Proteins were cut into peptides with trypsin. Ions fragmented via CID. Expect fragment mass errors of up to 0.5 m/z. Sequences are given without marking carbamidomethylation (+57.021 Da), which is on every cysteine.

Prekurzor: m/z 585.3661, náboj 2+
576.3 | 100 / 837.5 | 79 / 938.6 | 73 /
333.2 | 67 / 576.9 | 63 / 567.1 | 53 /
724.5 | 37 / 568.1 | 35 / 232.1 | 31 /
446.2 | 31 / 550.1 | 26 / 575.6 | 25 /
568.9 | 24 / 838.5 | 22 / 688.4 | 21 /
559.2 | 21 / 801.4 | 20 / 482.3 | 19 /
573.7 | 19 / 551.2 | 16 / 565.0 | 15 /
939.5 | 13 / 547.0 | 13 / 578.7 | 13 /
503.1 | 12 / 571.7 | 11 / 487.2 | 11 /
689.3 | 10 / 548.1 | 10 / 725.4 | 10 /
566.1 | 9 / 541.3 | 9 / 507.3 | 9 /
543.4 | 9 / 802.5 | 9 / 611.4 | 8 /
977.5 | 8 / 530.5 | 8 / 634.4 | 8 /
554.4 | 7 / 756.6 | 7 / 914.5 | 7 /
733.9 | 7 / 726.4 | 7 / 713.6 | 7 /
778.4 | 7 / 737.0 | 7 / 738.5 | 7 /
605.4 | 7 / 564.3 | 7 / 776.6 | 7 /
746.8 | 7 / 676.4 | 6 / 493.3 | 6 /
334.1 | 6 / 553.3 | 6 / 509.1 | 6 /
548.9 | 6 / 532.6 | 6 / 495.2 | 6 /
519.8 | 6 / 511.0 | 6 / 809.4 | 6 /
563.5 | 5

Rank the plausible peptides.
GVVLLELLTGR - 0.95

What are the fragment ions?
[(232.1, "y2+"), (333.2, "y3+"), (446.2, "y4+"), (482.3, "b5+"), (507.3, "y9++"), (541.3, "y5-H2O+"), (576.3, "precursor-H2O++"), (611.4, "b6+"), (688.4, "y6+"), (689.3, "y6+ iso1"), (724.5, "b7+"), (725.4, "b7+ iso1"), (801.4, "y7+"), (802.5, "y7+ iso1"), (837.5, "b8+"), (838.5, "b8+ iso1"), (914.5, "y8+"), (938.6, "b9+"), (939.5, "b9+ iso1"), (977.5, "b10-H2O+")]

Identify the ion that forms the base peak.
m/z 576.3 is identified as precursor-H2O++, representing the whole peptide after loss of water.